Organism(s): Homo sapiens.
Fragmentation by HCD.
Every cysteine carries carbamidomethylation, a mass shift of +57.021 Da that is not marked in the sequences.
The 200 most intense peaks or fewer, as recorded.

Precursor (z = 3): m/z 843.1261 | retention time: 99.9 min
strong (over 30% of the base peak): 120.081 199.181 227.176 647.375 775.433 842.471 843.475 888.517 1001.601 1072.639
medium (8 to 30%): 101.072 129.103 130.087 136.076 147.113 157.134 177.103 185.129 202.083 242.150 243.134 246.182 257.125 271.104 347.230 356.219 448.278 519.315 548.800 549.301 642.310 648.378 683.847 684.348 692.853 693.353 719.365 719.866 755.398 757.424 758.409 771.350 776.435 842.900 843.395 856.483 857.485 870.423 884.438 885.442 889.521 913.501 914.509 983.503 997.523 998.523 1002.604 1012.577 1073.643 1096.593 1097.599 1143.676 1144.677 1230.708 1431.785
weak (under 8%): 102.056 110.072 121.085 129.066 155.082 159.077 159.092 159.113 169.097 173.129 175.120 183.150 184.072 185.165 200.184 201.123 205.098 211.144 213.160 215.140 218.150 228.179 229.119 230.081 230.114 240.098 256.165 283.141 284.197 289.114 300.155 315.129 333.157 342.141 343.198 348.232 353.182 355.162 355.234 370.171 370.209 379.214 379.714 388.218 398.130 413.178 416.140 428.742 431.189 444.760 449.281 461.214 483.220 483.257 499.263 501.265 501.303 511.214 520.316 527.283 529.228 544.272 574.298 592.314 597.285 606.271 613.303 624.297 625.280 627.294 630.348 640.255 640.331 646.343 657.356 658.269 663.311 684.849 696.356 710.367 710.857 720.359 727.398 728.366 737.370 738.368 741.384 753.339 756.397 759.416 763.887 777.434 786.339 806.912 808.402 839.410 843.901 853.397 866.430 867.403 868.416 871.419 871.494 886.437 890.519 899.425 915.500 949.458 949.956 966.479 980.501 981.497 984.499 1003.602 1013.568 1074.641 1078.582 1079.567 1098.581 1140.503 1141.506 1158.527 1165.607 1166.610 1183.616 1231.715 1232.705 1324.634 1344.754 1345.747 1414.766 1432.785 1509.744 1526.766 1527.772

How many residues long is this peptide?
24 residues long.

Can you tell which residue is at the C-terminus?
Lysine (K)

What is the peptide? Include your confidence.
ILEGNDIELVSNSAALIQQATTVK (0.99)

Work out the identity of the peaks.
147.113 = y1; 246.182 = y2; 347.230 = y3; 448.278 = y4; 519.315 = y5; 647.375 = y6; 775.433 = y7; 388.218 = y7^2; 888.517 = y8; 444.760 = y8^2; 1001.601 = y9; 501.303 = y9^2; 1072.639 = y10; 1143.676 = y11; 1230.708 = y12; 1344.754 = y13; 1431.785 = y14; 227.176 = b2; 356.219 = b3; 527.283 = b5; 642.310 = b6; 755.398 = b7; 884.438 = b8; 997.523 = b9; 1096.593 = b10; 1183.616 = b11; 1526.766 = b15; 129.103 = y1-H2O; 130.087 = y1-NH3; 630.348 = y6-NH3; 757.424 = y7-H2O; 758.409 = y7-NH3; 379.214 = y7-H2O^2; 871.494 = y8-NH3; 1414.766 = y14-NH3; 624.297 = b6-H2O; 625.280 = b6-NH3; 738.368 = b7-NH3; 866.430 = b8-H2O; 980.501 = b9-NH3; 1078.582 = b10-H2O; 1079.567 = b10-NH3; 1165.607 = b11-H2O; 1509.744 = b15-NH3; 199.181 = a2; 727.398 = a7; 157.134 = internal AL-CO; 159.077 = internal SA; 173.129 = internal TV-CO; 184.072 = internal SN-H2O; 185.129 = internal AL; 185.165 = internal LV-CO; 201.123 = internal TV; 202.083 = internal SN; 213.160 = internal LV; 215.140 = internal LE-CO; 229.119 = internal DI; 230.114 = internal SAA; 242.150 = internal IQ; 243.134 = internal LE; 256.165 = internal AAL; 257.125 = internal QQ; 271.104 = internal SNS-H2O; 289.114 = internal SNS; 300.155 = internal LEG; 343.198 = internal SAAL; 355.234 = internal LIQ; 370.209 = internal IQQ; 416.140 = internal EGND; 101.072 = Q immonium; 102.056 = E immonium; 200.184 = a2+i; 228.179 = b2+i; 348.232 = y3+i; 379.714 = y7-H2O^2+i; 449.281 = y4+i; 520.316 = y5+i; 648.378 = y6+i; 756.397 = b7+i; 759.416 = y7-NH3+i; 776.435 = y7+i; 777.434 = y7+2i; 885.442 = b8+i; 889.521 = y8+i; 890.519 = y8+2i; 981.497 = b9-NH3+i; 998.523 = b9+i; 1002.604 = y9+i; 1003.602 = y9+2i; 1073.643 = y10+i; 1074.641 = y10+2i; 1097.599 = b10+i; 1144.677 = y11+i; 1166.610 = b11-H2O+i; 1231.715 = y12+i; 1345.747 = y13+i; 1432.785 = y14+i; 1527.772 = b15+i

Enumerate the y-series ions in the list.
y1, y2, y3, y4, y5, y6, y7, y8, y9, y10, y11, y12, y13 and y14.

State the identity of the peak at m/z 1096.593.
The peak at m/z 1096.593 is the ion b10, which here means the first 10 residues (ILEGNDIELV), charge 1+.